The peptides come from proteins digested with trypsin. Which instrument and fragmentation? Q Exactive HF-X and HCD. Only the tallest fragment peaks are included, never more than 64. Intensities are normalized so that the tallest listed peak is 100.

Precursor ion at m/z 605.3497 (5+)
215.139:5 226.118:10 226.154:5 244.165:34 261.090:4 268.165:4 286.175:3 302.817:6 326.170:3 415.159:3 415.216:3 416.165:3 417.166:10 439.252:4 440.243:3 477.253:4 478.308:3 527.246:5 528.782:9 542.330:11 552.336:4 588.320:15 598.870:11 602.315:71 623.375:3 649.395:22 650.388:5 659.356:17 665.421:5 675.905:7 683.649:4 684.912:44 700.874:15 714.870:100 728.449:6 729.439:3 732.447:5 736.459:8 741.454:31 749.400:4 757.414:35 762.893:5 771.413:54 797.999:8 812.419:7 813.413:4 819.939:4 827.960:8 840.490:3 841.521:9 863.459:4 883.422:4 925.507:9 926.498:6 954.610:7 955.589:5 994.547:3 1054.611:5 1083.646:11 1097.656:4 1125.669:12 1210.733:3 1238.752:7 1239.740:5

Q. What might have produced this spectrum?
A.
- FQREERPLFPQILATIELLQRSLPK	very strong, 99%

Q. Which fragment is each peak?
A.
244.165: y(2) +PK
841.521: y(7)
954.610: y(8) +L
1083.646: y(9) +E
542.330: y(9)²⁺
598.870: y(10)²⁺ +I
649.395: y(11)²⁺ +T
684.912: y(12)²⁺ +A
741.454: y(13)²⁺ +L
797.999: y(14)²⁺ +I
528.782: b(8)²⁺
602.315: b(9)²⁺ +F
714.870: b(11)²⁺ +PQ
771.413: b(12)²⁺ +I
827.960: b(13)²⁺ +L
226.154: y(2)-H2O
675.905: y(12)-H2O²⁺
732.447: y(13)-H2O²⁺
762.893: b(12)-NH3²⁺
215.139: int. TI
226.118: int. PQ
268.165: int. LAT-H2O
286.175: int. LAT
415.216: int. ATIE